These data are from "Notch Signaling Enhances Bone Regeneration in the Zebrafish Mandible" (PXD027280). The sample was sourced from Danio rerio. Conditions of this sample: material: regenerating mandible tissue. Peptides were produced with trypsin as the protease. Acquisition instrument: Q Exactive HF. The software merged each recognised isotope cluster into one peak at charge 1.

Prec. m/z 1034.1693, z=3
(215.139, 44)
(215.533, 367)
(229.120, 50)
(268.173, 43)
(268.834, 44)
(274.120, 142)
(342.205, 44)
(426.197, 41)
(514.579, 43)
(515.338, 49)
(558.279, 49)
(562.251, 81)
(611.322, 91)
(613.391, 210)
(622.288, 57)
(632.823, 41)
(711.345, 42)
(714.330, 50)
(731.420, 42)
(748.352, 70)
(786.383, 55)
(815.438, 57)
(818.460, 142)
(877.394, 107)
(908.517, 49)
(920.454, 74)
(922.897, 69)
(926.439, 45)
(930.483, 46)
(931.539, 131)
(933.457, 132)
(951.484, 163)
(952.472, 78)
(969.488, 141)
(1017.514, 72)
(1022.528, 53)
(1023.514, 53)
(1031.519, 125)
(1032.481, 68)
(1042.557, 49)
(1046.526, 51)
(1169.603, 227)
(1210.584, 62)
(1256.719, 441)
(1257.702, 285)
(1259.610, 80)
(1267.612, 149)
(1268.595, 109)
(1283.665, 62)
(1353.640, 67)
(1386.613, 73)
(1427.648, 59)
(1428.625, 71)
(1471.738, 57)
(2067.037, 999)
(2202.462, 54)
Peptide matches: {"SWVSTSHSGTDLQTDNQPDILSSLLEAAK": 0.60, "something else": 0.40}
Fragment matches:
731.420  y7
818.460  y8
931.539  y9
1256.719  y12
274.120  b2
1386.613  b13
922.897  b17^2
969.488  y18-18^2